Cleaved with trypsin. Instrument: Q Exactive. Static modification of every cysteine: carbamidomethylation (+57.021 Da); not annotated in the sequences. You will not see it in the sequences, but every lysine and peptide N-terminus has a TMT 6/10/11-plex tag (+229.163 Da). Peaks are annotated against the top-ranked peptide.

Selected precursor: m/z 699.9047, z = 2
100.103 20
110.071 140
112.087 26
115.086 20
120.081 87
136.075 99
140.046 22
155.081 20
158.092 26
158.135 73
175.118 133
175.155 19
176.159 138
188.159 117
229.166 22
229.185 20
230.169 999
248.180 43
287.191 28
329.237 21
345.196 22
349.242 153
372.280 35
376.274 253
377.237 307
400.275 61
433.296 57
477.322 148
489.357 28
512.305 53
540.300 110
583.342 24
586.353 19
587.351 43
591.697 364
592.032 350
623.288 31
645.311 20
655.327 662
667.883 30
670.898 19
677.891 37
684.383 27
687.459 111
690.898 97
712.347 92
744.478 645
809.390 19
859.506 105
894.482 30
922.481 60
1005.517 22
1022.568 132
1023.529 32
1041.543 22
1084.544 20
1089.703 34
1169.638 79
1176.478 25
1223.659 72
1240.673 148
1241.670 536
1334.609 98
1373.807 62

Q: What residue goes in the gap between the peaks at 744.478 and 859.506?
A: The spacing comes out at 115.028. That corresponds to aspartate (D), residue mass 115.027.

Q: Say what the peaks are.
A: 376.274 is y1, 477.322 is y2, 687.459 is y4, 744.478 is y5, 859.506 is y6, 1022.568 is y7, 377.237 is b1, 540.300 is b2, 655.327 is b3, 712.347 is b4, 922.481 is b6, 1023.529 is b7, 1005.517 is b7-18, 349.242 is a1, 512.305 is a2, 690.898 is p-18(2+), 155.081 is GP internal, 120.081 is immonium F, 136.075 is immonium Y, 230.169 is intact tag

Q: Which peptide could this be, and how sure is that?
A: FYDGPITK
Estimated confidence: 99%
Runners-up: none close

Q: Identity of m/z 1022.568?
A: The signal at m/z 1022.568 corresponds to y7, namely the last 7 residues (YDGPITK), charge 1+.

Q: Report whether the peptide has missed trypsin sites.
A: No.

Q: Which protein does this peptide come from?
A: Coiled-coil domain-containing protein 62 (NEMVEDRAFT_v1g211135, A7SER5), residues 548 to 555.

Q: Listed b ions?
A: b1, b2, b3, b4, b6 and b7.